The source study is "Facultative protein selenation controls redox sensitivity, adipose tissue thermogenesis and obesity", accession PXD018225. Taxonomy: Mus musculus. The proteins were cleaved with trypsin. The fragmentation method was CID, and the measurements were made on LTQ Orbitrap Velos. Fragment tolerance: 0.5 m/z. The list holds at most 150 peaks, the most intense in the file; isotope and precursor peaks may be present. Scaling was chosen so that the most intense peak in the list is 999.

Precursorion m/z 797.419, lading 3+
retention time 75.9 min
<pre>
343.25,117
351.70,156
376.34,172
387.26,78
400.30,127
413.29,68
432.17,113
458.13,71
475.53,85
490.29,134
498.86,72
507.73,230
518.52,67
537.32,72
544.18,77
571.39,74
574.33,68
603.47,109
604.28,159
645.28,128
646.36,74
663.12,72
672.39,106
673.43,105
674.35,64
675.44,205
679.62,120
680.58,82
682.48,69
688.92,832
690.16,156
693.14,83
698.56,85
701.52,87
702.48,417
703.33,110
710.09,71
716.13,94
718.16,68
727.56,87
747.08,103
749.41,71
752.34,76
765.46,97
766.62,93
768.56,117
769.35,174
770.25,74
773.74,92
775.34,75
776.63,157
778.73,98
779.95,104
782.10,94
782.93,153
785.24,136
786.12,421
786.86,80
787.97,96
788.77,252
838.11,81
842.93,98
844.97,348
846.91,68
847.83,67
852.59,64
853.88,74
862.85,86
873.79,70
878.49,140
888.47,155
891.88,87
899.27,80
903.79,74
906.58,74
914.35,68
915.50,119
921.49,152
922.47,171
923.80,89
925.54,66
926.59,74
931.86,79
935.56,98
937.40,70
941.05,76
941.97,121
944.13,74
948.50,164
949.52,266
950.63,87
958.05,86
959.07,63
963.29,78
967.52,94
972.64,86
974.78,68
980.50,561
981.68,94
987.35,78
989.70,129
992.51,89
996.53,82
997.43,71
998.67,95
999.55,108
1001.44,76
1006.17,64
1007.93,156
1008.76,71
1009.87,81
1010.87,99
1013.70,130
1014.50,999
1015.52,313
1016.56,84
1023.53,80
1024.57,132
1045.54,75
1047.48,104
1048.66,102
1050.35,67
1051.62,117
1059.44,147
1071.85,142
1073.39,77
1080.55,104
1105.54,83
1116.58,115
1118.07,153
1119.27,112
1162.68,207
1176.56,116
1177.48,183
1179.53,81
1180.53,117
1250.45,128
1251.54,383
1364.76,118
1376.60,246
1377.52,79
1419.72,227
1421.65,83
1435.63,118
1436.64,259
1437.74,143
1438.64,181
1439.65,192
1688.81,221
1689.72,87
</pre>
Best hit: (tmt)-DLLTENVPYC(nem)DAPTQK(tmt) - 99%
PTMs: a TMT 6/10/11-plex tag on the N-terminus, N-ethylmaleimide on C10 and a TMT 6/10/11-plex tag on K16; Share of listed intensity explained: 25%; Protein: Complex III assembly factor LYRM7 (Lyrm7, Q9DA03); Position in protein: 88-103; Measured neutral mass: 2389.235 Da
Fragment assignments:
m/z 376.34: y1
m/z 702.48: y4
m/z 387.26: y5(2+)
m/z 888.47: y6
m/z 1116.58: y7
m/z 1376.60: y9
m/z 688.92: y9(2+)
m/z 1023.53: y15(2+)
m/z 571.39: b3
m/z 672.39: b4
m/z 915.50: b6
m/z 1014.50: b7
m/z 1688.81: b12
m/z 844.97: b12(2+)
m/z 944.13: b14(2+)
m/z 1007.93: b15(2+)
m/z 996.53: b7-18
m/z 703.33: y4 isotope
m/z 1015.52: b7 isotope
m/z 1377.52: y9 isotope
m/z 1689.72: b12 isotope